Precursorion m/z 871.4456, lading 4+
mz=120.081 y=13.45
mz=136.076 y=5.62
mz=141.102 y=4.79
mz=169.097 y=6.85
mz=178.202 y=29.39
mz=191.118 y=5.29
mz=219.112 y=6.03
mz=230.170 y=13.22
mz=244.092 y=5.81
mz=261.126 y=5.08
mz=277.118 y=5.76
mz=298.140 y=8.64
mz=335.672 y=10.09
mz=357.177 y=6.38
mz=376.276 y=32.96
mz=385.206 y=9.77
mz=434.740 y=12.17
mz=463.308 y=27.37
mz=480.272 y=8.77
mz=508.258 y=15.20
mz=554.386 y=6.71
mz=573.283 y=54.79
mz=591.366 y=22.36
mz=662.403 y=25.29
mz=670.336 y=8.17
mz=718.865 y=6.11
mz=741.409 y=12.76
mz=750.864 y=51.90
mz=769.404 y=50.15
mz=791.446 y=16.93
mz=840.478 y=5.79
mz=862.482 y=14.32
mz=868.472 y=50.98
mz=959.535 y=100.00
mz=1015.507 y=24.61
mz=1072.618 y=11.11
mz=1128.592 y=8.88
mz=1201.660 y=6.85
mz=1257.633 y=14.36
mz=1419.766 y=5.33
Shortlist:
1. (tmt)-DNNPVVM(ox)LENELMYGVAFELPAEAQSK(tmt): very strong, 99%
Modified residues: a TMT 6/10/11-plex tag on the N-terminus, oxidation on M7 and a TMT 6/10/11-plex tag on K27
Intensity explained: 81%
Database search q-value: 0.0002
Neutral mass: 3481.753 Da
Order taken from the database: D1-N3, N10-V16, A17-F18
Explained peaks: 120.081: immonium F, 136.076: immonium Y, 141.102: int. PA-28, 169.097: int. PA, 191.118: int. AF-28, 219.112: int. AF, 230.170: intact tag, 244.092: int. EN, 261.126: int. M(ox)L, 277.118: int. FE, 298.140: int. PAE, 357.177: int. LEN, 376.276: y1, 463.308: y2, 480.272: y7^2, 573.283: b3, 591.366: y3, 662.403: y4, 670.336: b4, 741.409: a5, 769.404: b5, 791.446: y5, 840.478: a6, 862.482: y6, 868.472: b6, 959.535: y7, 1015.507: b7, 1072.618: y8, 1128.592: b8, 1201.660: y9, 1257.633: b9, 1419.766: y11

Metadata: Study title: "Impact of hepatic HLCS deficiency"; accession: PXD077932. Sample origin: Mus musculus. Sample conditions: run type: fraction series; material: liver; genotype: Hlcs floxed; time: 24 h fasted; tmt mix: eGFP-injected control and iCre-injected Hlcs liver knockout; fraction: 1. enzyme=trypsin. These are HCD spectra acquired on Orbitrap Fusion Lumos.